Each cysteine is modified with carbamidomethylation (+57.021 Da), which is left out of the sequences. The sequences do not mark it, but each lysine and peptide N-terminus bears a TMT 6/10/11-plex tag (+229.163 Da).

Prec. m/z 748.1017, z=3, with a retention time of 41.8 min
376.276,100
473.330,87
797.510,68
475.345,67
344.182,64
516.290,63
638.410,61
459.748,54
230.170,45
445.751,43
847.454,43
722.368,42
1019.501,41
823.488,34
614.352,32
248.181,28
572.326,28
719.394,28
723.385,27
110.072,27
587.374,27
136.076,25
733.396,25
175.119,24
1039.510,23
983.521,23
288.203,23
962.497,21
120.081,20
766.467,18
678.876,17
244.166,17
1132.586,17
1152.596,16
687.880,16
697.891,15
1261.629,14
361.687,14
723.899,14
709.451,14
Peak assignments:
| m/z | ion |
|---|---|
| 376.28 | y1 +K |
| 473.33 | y2 +P |
| 587.37 | y3 +N |
| 797.51 | y5 +PL |
| 722.37 | b4 |
| 361.69 | b4(2+) |
| 459.75 | b6(2+) +PV |
| 516.29 | b7(2+) +L |
| 687.88 | b10(2+) +LTE |
| 614.35 | b9-H2O(2+) |
| 678.88 | b10-H2O(2+) |
| 344.18 | int(LTE) |
| 110.07 | Imm-H |
| 230.17 | tag ion |
Peptide call: PEEHPVLLTEAPLNPK - firm
PTMs: only the fixed ones
Elemental formula: C97[13C]8H170N22[15N]2O29
Precursor mass error: +2.6 ppm
Matched intensity: 48%
Backbone bonds with an ion: 8 of 15
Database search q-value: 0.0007
Measured neutral mass: 2241.283 Da
Order not fixed by the main ion series: P1-H4, P5-V6, L8-E10, P12-L13

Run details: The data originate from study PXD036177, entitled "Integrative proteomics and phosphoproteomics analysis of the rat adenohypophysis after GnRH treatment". The specimen is from Rattus norvegicus. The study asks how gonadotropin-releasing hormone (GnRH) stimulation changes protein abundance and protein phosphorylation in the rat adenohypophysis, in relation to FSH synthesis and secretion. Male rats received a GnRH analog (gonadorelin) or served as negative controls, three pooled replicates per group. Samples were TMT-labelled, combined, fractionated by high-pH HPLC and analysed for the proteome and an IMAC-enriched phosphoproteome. Sample conditions: material: adenohypophysis; multiplexed conditions: negative control and GnRH (gonadorelin) treated. Digested with trypsin. Acquisition details: instrument Q Exactive HF, fragmentation HCD.